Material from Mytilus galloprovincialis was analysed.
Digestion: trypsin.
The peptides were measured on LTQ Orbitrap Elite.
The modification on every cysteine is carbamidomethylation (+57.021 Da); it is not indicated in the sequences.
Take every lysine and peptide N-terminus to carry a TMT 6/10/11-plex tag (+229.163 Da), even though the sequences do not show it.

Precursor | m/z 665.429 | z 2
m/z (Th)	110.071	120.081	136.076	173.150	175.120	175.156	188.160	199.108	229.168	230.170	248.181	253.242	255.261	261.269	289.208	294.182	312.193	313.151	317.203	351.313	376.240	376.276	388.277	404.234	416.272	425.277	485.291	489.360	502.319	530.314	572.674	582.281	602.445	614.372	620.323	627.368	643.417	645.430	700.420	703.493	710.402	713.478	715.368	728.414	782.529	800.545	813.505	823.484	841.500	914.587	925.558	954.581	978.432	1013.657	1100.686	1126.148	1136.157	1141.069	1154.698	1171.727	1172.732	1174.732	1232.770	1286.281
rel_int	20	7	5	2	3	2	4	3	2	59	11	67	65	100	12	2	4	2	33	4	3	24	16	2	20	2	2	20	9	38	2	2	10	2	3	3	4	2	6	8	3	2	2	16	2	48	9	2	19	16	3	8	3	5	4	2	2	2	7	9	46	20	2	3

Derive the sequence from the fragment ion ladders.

Precursor m/z 665.429, charge 2+, neutral mass 1328.843 Da.

The y-ion series, read from the C-terminus, with a start of 19.018 (water plus a proton):
y1 376.276: +357.258 = K(+229.16)
y2 489.360: +113.084 = L/I
y3 602.445: +113.085 = L/I
y4 703.493: +101.048 = T
y5 800.545: +97.052 = P
y6 914.587: +114.042 = N
y7 1013.657: +99.070 = V
Remainder from the last y ion to MH+: 316.19 = S with the terminal +229.16

b series (read from the N-terminus; start 1.007, a proton):
b1 317.203: +316.196 = S with the terminal +229.16
b2 416.272: +99.069 = V
b3 530.314: +114.042 = N
b4 627.368: +97.054 = P
b5 728.414: +101.046 = T
b6 841.500: +113.086 = L/I
b7 954.581: +113.081 = L/I
Taking water and the last b ion from MH+ leaves 357.26 = K(+229.16)

Record: peptide SVNPTLLK, matched; mass 1328.843 Da, calculated. The mass differences alone cannot distinguish L from I.

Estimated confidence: 0.99
Fragment ions: 376.28 is y1; 489.36 is y2; 602.45 is y3; 703.49 is y4; 800.55 is y5; 914.59 is y6; 1013.66 is y7; 317.20 is b1; 416.27 is b2; 530.31 is b3; 627.37 is b4; 728.41 is b5; 841.50 is b6; 954.58 is b7; 782.53 is y5-H2O; 710.40 is b5-H2O; 823.48 is b6-H2O; 289.21 is a1; 388.28 is a2; 502.32 is a3; 700.42 is a5; 813.51 is a6; 294.18 is internal PTL-H2O; 312.19 is internal PTL; 313.15 is internal NPT; 425.28 is internal PTLL; 230.17 is tag ion